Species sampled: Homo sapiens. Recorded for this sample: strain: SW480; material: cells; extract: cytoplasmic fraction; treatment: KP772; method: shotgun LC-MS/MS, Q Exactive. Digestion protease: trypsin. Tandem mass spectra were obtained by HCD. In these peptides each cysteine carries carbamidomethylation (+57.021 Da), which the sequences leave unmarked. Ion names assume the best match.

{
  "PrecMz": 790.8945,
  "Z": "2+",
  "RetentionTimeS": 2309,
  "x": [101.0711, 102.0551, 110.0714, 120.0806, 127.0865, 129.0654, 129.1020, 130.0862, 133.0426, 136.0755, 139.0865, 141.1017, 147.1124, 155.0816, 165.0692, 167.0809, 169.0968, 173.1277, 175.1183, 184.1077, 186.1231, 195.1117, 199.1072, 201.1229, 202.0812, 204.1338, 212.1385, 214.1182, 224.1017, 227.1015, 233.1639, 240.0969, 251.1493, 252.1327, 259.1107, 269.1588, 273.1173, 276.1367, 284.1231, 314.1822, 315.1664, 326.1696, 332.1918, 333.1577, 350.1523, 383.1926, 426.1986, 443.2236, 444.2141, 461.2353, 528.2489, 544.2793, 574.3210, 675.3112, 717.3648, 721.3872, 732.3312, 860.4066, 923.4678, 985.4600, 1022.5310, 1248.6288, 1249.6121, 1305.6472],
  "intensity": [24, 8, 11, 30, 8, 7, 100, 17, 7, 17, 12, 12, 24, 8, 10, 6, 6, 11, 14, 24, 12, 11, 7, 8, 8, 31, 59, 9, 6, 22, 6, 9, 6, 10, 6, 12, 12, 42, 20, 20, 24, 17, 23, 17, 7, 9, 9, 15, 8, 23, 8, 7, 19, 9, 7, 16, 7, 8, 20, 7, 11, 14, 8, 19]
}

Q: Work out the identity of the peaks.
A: 147.11 y1; 204.13 y2; 332.19 y3; 461.24 y4; 574.32 y5; 721.39 y6; 923.47 y8; 1022.53 y9; 1248.63 y11; 1305.65 y12; 276.14 b2; 333.16 b3; 860.41 b8; 129.10 y1-18; 130.09 y1-17; 186.12 y2-18; 314.18 y3-18; 315.17 y3-17; 443.22 y4-18; 212.14 b2-64; 259.11 b2-17; 269.16 b3-64; 284.12 internal GPE; 326.17 internal PEV; 350.15 internal MAF; 383.19 internal GPEV; 528.25 internal PEVMA; 675.31 internal PEVMAF; 101.07 imm Q; 102.06 imm E; 120.08 imm F

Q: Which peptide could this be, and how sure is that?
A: M[+15.9949]KGPEVMAFIEQGK (almost certain)

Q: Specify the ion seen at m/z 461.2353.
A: That's y4 at m/z 461.2353, in other words the last 4 residues (EQGK), charge 1+.

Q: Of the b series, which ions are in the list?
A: b2, b3 and b8.

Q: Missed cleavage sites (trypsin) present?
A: 1 found, after K2.